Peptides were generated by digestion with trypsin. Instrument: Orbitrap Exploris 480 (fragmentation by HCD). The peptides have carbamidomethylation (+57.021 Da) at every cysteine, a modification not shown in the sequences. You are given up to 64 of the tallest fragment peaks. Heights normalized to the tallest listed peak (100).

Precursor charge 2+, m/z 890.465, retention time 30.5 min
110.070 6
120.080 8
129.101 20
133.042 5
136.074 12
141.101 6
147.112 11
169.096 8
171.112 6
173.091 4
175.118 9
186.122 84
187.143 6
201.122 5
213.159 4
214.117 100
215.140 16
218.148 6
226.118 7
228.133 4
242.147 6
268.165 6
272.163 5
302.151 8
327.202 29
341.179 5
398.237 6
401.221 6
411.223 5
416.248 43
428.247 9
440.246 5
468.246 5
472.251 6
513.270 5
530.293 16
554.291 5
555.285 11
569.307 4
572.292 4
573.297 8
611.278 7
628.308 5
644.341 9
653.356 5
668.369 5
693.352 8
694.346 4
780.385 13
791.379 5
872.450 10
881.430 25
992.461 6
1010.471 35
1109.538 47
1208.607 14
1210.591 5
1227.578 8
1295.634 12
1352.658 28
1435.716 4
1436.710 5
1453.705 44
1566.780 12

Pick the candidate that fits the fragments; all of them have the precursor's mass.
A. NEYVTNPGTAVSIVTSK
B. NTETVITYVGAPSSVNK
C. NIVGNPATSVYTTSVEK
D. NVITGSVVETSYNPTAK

Which one? D, NVITGSVVETSYNPTAK.

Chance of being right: 0.99
Assigned peaks: 214.117 b2, 186.122 a2, 1109.538 y10, 1453.705 y14, 416.248 y4, 1010.471 y9, 327.202 b3, 1352.658 y13, 881.430 y8, 129.101 y1-H2O, 530.293 y5, 1208.607 y11, 780.385 y7, 1566.780 y15, 136.074 Y immonium, 1295.634 y12, 147.112 y1, 428.247 b4, 693.352 y6, 398.237 y4-H2O, 992.461 y9-H2O, 218.148 y2, 554.291 b6-H2O, 653.356 b7-H2O, 201.122 y2-NH3, 468.246 b5-NH3, 411.223 b4-NH3, 173.091 internal TA, 213.159 internal VI